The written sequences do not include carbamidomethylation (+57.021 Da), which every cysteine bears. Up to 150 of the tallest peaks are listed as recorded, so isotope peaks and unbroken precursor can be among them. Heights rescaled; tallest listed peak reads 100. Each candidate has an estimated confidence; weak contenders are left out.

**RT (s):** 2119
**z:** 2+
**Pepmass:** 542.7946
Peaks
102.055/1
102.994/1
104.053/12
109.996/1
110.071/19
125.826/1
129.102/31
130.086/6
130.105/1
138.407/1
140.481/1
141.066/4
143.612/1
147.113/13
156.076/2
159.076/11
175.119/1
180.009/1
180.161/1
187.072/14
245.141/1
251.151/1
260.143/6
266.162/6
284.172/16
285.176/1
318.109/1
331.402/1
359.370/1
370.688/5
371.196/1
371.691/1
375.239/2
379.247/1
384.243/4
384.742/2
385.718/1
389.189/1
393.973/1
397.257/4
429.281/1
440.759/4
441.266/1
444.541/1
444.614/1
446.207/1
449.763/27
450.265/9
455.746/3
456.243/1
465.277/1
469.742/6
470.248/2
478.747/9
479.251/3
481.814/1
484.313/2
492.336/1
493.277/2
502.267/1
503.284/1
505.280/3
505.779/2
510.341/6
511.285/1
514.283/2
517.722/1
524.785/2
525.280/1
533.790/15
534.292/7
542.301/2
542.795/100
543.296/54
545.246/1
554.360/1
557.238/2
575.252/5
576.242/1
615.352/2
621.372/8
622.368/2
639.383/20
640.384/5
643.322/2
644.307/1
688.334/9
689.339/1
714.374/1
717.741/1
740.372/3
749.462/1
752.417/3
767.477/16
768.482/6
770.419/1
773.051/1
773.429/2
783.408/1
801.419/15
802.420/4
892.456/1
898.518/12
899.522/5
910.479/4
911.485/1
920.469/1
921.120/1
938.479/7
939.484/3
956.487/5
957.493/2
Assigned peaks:
147.113,y(1) +K
284.172,y(2) +H
397.257,y(3) +L
510.341,y(4) +L
639.383,y(5) +E
767.477,y(6) +K
384.243,y(6)^2
898.518,y(7) +M
449.763,y(7)^2
514.283,y(8)^2 +E
187.072,b(2) +GE
318.109,b(3) +M
446.207,b(4) +K
575.252,b(5) +E
688.334,b(6) +L
801.419,b(7) +L
938.479,b(8) +H
469.742,b(8)^2
129.102,y(1)-H2O
130.086,y(1)-NH3
266.162,y(2)-H2O
379.247,y(3)-H2O
621.372,y(5)-H2O
749.462,y(6)-H2O
375.239,y(6)-H2O^2
440.759,y(7)-H2O^2
505.280,y(8)-H2O^2
557.238,b(5)-H2O
783.408,b(7)-H2O
920.469,b(8)-H2O
159.076,a(2)
773.429,a(7)
910.479,a(8)
533.790,parent-H2O^2
542.795,parent^2
251.151,int LH
260.143,int MK
484.313,int KELL
493.277,int ELLH
502.267,int MKEL
102.055,imm. E
104.053,imm. M
110.071,imm. H
130.105,y(1)-H2O+i
285.176,y(2)+i
384.742,y(6)^2+i
450.265,y(7)^2+i
470.248,b(8)^2+i
505.779,y(8)-H2O^2+i
534.292,parent-H2O^2+i
543.296,parent^2+i
640.384,y(5)+i
689.339,b(6)+i
768.482,y(6)+i
802.420,b(7)+i
899.522,y(7)+i
911.485,a(8)+i
939.484,b(8)+i
Peptide call: GEMKELLHK, very high
Elemental formula: C47H81N13O14S | Calculated mass: 1083.5747 Da | Protein match: Protein S100-A2 (S100A2, P29034) | Position in protein: 33-41 | Neutral mass: 1083.575 Da | Order taken from the database: none

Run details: The sample was taken from Homo sapiens. enzyme=trypsin. Ions fragmented via HCD.